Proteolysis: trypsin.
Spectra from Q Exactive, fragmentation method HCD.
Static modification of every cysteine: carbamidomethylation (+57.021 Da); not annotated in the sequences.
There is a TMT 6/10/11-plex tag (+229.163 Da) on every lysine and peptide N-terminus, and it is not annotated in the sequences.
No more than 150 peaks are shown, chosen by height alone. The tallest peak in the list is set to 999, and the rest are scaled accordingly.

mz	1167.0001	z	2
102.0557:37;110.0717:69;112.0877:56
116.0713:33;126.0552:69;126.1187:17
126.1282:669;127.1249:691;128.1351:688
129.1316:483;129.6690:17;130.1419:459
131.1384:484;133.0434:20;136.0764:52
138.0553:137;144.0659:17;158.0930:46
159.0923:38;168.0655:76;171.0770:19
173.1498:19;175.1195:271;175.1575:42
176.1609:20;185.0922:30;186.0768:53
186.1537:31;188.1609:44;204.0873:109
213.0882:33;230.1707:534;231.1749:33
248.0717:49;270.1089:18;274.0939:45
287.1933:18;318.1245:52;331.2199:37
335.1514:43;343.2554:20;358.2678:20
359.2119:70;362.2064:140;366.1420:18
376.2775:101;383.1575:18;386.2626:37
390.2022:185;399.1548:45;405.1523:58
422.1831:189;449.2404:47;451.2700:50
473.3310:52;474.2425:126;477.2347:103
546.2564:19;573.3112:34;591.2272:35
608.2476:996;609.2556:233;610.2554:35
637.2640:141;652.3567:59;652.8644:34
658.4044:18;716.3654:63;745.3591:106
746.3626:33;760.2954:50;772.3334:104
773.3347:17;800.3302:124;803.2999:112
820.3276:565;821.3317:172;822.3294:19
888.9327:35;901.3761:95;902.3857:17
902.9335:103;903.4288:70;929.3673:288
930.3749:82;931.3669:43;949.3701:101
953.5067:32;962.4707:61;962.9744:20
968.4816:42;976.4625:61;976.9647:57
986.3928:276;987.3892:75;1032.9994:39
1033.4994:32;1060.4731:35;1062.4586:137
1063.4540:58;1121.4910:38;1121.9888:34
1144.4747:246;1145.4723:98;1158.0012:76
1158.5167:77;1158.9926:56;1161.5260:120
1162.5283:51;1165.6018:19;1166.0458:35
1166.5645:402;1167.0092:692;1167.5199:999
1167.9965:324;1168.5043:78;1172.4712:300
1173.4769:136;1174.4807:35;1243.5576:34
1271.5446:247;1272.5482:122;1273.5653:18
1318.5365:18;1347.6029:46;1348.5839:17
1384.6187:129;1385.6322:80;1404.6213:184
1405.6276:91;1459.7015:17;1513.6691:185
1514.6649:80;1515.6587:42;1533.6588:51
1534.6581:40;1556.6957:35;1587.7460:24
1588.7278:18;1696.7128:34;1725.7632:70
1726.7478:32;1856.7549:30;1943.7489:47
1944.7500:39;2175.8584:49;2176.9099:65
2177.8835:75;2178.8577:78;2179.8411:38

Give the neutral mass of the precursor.
With 1.00728 as the proton mass, (m/z − 1.00728) × 2 = 2331.986 Da.

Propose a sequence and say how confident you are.
* CSCYEGWVLEPDGESCR	very strong

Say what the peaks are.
[(102.0557, "Imm-E"), (112.0877, "Imm-R-NH3"), (126.1187, "reporter ion"), (126.1282, "reporter ion"), (127.1249, "reporter ion"), (128.1351, "reporter ion"), (129.1316, "reporter ion"), (130.1419, "reporter ion"), (131.1384, "reporter ion"), (133.0434, "Imm-C(cam)"), (136.0764, "Imm-Y"), (158.0930, "y1-NH3"), (159.0923, "Imm-W"), (175.1195, "y1"), (185.0922, "internal-PD-CO"), (213.0882, "internal-PD"), (230.1707, "tag ion"), (231.1749, "tag ion 13C"), (248.0717, "internal-SC"), (270.1089, "internal-PDG"), (318.1245, "y2-NH3"), (335.1514, "y2"), (362.2064, "a1"), (390.2022, "b1"), (399.1548, "internal-EPDG"), (405.1523, "y3-NH3"), (422.1831, "y3"), (449.2404, "a2"), (477.2347, "b2"), (591.2272, "y5-NH3"), (608.2476, "y5"), (609.2556, "y5 13C"), (610.2554, "y5 13C2"), (637.2640, "b3"), (772.3334, "a4"), (773.3347, "a4 13C"), (800.3302, "b4"), (803.2999, "y7-NH3"), (820.3276, "y7"), (821.3317, "y7 13C"), (822.3294, "y7 13C2"), (901.3761, "a5"), (902.3857, "a5 13C"), (929.3673, "b5"), (930.3749, "b5 13C"), (931.3669, "y8-H2O"), (949.3701, "y8"), (986.3928, "b6"), (987.3892, "b6 13C"), (1062.4586, "y9"), (1063.4540, "y9 13C"), (1144.4747, "a7"), (1145.4723, "a7 13C"), (1158.0012, "precursor-H2O++"), (1161.5260, "y10"), (1162.5283, "y10 13C"), (1172.4712, "b7"), (1173.4769, "b7 13C"), (1174.4807, "b7 13C2"), (1271.5446, "b8"), (1272.5482, "b8 13C"), (1347.6029, "y11"), (1384.6187, "b9"), (1385.6322, "b9 13C"), (1404.6213, "y12"), (1405.6276, "y12 13C"), (1513.6691, "b10"), (1514.6649, "b10 13C"), (1515.6587, "b10 13C2"), (1533.6588, "y13"), (1534.6581, "y13 13C"), (1696.7128, "y14"), (1725.7632, "b12"), (1856.7549, "y15")]